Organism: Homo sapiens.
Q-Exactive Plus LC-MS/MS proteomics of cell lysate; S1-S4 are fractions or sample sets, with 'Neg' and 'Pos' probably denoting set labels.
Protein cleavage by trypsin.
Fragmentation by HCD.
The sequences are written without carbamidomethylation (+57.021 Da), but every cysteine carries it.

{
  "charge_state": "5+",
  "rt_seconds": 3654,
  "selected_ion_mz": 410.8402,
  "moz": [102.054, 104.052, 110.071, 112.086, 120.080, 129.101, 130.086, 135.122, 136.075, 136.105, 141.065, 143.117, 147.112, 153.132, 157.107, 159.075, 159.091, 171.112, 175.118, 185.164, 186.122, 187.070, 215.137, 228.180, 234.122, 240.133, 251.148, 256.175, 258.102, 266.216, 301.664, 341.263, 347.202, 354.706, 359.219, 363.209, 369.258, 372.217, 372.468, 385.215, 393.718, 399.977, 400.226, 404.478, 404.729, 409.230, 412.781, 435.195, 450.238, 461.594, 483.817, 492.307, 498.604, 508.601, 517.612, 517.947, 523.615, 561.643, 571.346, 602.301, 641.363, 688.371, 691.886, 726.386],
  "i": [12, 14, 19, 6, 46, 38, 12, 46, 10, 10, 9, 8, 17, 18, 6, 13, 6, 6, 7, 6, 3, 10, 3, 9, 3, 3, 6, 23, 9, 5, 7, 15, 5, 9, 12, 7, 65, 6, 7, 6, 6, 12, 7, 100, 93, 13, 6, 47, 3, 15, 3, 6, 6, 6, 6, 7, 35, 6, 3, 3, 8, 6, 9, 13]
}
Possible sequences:
- RVLLGETGKEKLPRYYK [90%]
Molecular formula: C94H156N26O25; Calculated mass: 2049.1735 Da; Precursor mass error: -4.3 ppm; Backbone bonds with an ion: 7 of 16; Protein's organism: Homo sapiens
Explained peaks: 147.112 (y1), 726.386 (y5), 641.363 (y10(2+)), 691.886 (y11(2+)), 461.594 (y11(3+)), 523.615 (y13(3+)), 256.175 (b2), 369.258 (b3), 129.101 (y1-18), 130.086 (y1-17), 120.080 (b2-17(2+)), 228.180 (a2), 341.263 (a3), 102.054 (Imm-E), 112.086 (Imm-R-17), 136.075 (Imm-Y)